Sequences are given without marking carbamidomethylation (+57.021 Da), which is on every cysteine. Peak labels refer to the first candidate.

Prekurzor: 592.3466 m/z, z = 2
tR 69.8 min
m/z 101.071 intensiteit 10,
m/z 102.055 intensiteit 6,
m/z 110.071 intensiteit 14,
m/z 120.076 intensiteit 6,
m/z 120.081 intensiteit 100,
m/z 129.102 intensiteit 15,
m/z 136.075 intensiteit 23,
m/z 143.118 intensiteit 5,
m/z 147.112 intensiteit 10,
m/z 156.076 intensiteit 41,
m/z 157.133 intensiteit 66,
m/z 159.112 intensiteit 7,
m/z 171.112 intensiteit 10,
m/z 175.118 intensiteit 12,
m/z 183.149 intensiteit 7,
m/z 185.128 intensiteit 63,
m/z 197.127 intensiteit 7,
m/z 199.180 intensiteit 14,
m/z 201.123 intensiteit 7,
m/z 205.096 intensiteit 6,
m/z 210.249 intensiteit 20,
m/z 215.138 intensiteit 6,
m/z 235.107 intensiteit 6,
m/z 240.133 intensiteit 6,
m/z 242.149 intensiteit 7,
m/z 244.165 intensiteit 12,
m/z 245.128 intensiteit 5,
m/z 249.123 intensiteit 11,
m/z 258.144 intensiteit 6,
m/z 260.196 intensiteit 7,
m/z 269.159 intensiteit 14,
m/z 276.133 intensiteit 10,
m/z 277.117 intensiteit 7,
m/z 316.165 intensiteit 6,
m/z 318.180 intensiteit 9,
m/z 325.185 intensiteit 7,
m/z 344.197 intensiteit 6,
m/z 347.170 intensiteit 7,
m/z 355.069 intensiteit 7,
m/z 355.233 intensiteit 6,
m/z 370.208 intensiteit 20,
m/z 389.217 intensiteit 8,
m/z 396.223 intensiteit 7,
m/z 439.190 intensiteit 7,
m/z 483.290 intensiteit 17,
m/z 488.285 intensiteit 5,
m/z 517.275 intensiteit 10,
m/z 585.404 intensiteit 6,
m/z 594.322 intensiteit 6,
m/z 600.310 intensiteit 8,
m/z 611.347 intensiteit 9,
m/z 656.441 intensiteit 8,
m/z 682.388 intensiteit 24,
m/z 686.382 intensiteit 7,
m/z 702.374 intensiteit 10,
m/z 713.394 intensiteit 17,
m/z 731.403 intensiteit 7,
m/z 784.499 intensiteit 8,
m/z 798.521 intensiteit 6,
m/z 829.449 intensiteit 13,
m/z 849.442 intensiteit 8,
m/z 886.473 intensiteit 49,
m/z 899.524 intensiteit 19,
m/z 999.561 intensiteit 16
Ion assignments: 101.071 -> imm. Q; 110.071 -> imm. H; 120.081 -> imm. F; 143.118 -> IG-CO internal; 156.076 -> y1+; 157.133 -> a2+; 171.112 -> IG internal; 185.128 -> b2+; 197.127 -> LT-H2O internal; 205.096 -> GF internal; 215.138 -> LT internal; 242.149 -> QL internal; 269.159 -> y2+; 276.133 -> GFA internal; 318.180 -> IGF internal; 347.170 -> FAQ internal; 355.233 -> b4+; 370.208 -> y3+; 389.217 -> IGFA internal; 483.290 -> y4+; 594.322 -> y5-NH3+; 611.347 -> y5+; 682.388 -> y6+; 829.449 -> y7+; 886.473 -> y8+; 999.561 -> y9+
What it could be:
1) ALIGFAQLTIH [almost certain]
Modified residues: none; Formula: C56H90N14O14; Theoretical neutral mass: 1182.6761 Da; Precursor error: +2.2 ppm; Explained intensity: 61%; Backbone bonds with an ion: 9 of 10; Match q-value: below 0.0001; Protein match: non-specific serine/threonine protein kinase (LOC116300045, A0A6P8IBI6); Protein positions: 504-514; Precursor neutral mass: 1182.679 Da

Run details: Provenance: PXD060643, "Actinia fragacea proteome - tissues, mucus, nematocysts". Sample organism: Actinia fragacea. Protease used: trypsin. Data were collected on Q Exactive HF.